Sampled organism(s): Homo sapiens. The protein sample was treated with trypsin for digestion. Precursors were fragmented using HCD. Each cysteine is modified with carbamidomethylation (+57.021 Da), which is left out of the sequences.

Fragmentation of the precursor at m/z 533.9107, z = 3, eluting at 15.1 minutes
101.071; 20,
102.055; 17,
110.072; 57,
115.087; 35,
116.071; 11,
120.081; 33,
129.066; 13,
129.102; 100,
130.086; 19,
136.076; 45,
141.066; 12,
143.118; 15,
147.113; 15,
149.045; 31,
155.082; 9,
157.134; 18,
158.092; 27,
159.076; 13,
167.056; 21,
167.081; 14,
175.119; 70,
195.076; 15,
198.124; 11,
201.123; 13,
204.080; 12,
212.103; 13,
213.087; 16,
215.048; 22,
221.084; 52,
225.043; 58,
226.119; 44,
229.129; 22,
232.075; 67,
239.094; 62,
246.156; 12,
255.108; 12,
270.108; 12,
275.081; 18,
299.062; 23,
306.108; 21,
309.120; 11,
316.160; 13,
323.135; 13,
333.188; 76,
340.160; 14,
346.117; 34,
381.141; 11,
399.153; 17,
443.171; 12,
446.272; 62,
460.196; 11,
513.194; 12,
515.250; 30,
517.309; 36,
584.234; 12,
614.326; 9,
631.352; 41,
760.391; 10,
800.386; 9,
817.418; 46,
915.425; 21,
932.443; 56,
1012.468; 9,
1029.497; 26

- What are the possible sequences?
  ACNPQPN[+0.9840]GENAISAR
Assignment confidence: secure
Next best: n/a

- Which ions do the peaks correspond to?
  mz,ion
333.188,y3
175.119,y1
232.075,b2
446.272,y4
932.443,y9
817.418,y8
226.119,int PQ
631.352,y6
517.309,y5
346.117,b3
515.250,y10²⁺
158.092,y1-NH3
1029.497,y10
229.129,y2-NH3
915.425,y9-NH3
101.071,immonium Q
275.081,int CN
399.153,int PN[+0.9840]GE
102.055,immonium E
213.087,int PN[+0.9840]
340.160,int NPQ
201.123,int IS
316.160,y3-NH3
159.076,int SA
212.103,int NP
141.066,int SA-H2O
513.194,int PN[+0.9840]GEN
246.156,y2
443.171,b4
584.234,int PN[+0.9840]GENA
270.108,int PN[+0.9840]G
204.080,a2
198.124,int PQ-CO
760.391,y7
1012.468,y10-NH3
800.386,y8-NH3
614.326,y6-NH3